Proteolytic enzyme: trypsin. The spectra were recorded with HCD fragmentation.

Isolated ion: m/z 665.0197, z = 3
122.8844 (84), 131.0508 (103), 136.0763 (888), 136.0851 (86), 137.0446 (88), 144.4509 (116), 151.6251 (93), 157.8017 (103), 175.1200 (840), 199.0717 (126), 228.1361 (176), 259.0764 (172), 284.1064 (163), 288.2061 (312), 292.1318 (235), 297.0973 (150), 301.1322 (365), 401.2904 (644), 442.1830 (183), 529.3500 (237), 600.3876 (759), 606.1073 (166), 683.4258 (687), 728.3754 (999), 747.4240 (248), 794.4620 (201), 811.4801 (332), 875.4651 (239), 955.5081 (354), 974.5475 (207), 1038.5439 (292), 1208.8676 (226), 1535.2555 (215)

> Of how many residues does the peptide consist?
17 amino acid residues.

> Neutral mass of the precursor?
1992.037 Da, i.e. (m/z − 1.00728) × 3.

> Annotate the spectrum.
Y immonium 136.0763 | y1 175.1200 | int(VQ) 228.1361 | y2 288.2061 | int(QY) 292.1318 | b2 301.1322 | y3 401.2904 | y4 529.3500 | y5 600.3876 | y6-64 683.4258 | b7 728.3754 | y6 747.4240 | y7-64 811.4801 | b9 955.5081 | y8-64 974.5475 | y8 1038.5439

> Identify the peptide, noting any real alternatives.
1) YHGLSGLVQYQM[Oxidation]AQLLR | very strong, 99%

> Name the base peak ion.
The ion b7 accounts for m/z 728.3754: the first 7 residues (YHGLSGL), charge 1+.

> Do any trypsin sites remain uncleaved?
No site was missed.

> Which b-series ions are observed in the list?
b2, b7 and b9.